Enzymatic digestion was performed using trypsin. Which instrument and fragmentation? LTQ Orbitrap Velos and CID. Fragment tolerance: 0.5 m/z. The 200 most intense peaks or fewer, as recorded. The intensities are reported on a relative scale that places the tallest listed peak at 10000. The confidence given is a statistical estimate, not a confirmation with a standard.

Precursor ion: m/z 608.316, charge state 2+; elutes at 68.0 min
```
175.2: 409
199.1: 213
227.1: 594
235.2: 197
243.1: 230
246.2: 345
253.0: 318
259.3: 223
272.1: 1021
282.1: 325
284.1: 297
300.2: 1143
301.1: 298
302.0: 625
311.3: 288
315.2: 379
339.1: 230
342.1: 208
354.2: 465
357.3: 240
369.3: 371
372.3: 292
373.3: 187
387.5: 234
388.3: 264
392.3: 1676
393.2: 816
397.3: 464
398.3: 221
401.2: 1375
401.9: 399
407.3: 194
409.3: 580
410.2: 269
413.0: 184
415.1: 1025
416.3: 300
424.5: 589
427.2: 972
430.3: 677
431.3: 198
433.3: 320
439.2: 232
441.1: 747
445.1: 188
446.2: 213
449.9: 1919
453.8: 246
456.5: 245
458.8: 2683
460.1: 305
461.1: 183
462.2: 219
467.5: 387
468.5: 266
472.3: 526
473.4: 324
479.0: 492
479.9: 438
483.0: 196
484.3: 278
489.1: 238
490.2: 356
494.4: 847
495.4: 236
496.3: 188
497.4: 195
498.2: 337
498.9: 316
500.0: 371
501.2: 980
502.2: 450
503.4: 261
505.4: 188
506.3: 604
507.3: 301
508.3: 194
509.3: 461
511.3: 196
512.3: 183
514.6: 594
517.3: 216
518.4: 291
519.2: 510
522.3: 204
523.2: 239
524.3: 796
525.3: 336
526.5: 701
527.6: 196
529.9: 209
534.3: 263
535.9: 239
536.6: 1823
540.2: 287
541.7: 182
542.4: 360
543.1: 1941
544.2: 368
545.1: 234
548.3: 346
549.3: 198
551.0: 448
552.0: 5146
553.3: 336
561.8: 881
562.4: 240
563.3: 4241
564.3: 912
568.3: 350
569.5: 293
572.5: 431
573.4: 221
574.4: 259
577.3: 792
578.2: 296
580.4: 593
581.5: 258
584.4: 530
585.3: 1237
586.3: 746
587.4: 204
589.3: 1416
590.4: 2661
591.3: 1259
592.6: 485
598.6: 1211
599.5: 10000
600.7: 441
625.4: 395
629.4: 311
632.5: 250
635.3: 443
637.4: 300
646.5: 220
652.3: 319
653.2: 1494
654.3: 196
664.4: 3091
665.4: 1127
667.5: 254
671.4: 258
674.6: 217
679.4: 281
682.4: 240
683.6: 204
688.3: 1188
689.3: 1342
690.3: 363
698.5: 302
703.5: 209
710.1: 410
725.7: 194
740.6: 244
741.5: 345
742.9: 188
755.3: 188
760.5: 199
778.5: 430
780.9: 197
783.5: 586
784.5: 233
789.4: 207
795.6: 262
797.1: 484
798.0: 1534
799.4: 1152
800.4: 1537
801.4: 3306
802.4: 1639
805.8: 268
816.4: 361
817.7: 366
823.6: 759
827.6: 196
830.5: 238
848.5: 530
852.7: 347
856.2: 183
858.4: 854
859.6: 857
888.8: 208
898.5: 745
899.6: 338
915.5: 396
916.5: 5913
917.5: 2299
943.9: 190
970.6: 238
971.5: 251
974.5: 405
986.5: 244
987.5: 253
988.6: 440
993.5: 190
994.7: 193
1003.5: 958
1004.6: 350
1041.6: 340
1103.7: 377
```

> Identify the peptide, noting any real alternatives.
IWDHTGLFAR
ID confidence: very high
Could also be: nothing close

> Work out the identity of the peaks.
599.5: precursor-H2O 2+; 916.5: y8; 552.0: y9 2+; 563.3: y5; 801.4: y7; 664.4: y6; 458.8: y8 2+; 917.5: y8 iso1; 449.9: y8-H2O 2+; 392.3: y7-H2O 2+; 802.4: y7 iso1; 653.2: b5; 401.2: y7 2+; 300.2: b2; 665.4: y6 iso1; 415.1: b3; 272.1: a2; 564.3: y5 iso1; 393.2: y3; 524.3: a4; 898.5: y8-H2O; 506.3: y4; 175.2: y1; 246.2: y2; 1041.6: b9; 899.6: y8-H2O iso1; 416.3: b3 iso1; 654.3: b5 iso1

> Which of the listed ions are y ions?
y1, y2, y3, y4, y5, y6, y7, y8 and y9.

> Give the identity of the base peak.
At m/z 599.5 the ion is precursor-H2O 2+, which denotes the whole peptide after loss of water.

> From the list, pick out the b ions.
b2, b3, b5 and b9.

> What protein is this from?
Transporter, MotA/TolQ/ExbB proton channel family (MXAN_1448, Q1DCB8), residues 8 to 17.